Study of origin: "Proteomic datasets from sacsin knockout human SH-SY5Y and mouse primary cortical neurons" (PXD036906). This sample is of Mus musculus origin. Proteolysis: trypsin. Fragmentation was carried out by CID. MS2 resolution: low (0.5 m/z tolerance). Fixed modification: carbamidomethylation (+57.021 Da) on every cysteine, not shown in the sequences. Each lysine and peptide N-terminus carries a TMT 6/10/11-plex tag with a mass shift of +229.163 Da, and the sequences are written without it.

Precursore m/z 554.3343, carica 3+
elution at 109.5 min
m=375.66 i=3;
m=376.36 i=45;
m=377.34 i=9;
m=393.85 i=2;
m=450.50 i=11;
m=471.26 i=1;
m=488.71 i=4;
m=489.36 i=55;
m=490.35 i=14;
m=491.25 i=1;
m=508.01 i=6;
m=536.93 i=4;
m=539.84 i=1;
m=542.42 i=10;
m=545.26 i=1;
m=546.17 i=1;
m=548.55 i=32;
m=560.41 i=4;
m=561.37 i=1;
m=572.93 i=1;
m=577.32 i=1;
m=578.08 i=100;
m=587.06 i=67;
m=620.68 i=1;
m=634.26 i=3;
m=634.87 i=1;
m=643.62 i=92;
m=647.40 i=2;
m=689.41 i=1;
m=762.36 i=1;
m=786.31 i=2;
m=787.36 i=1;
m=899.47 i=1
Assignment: ASVVEALDSALK
ID confidence: confident
Mods: only the fixed ones | Chemical formula: C68[13C]8H131N15[15N]2O23 | Calculated monoisotopic mass: 1659.9813 Da | Bonds covered: 6 of 11 | From protein: Sorbin and SH3 domain-containing protein 2 (Sorbs2, Q3UTJ2) | Location: 804-815 | Observed mass: 1659.981 Da | Order not shown by the fragments: A1-A6
Matched peaks:
m=375.66 i=3 = ?;
m=376.36 i=45 = y1;
m=377.34 i=9 = y1 13C;
m=393.85 i=2 = b6++;
m=450.50 i=11 = b7++;
m=471.26 i=1 = ?;
m=488.71 i=4 = ?;
m=489.36 i=55 = y2;
m=490.35 i=14 = y2 13C;
m=491.25 i=1 = ?;
m=508.01 i=6 = b8++;
m=536.93 i=4 = ?;
m=539.84 i=1 = ?;
m=542.42 i=10 = b9-H2O++ or y3-H2O;
m=545.26 i=1 = ?;
m=546.17 i=1 = ?;
m=548.55 i=32 = p-H2O+++;
m=560.41 i=4 = y3;
m=561.37 i=1 = y3 13C;
m=572.93 i=1 = ?;
m=577.32 i=1 = ?;
m=578.08 i=100 = b10-H2O++;
m=587.06 i=67 = b10++;
m=620.68 i=1 = ?;
m=634.26 i=3 = b11-H2O++;
m=634.87 i=1 = ?;
m=643.62 i=92 = b11++;
m=647.40 i=2 = ?;
m=689.41 i=1 = ?;
m=762.36 i=1 = ?;
m=786.31 i=2 = ?;
m=787.36 i=1 = ?;
m=899.47 i=1 = b7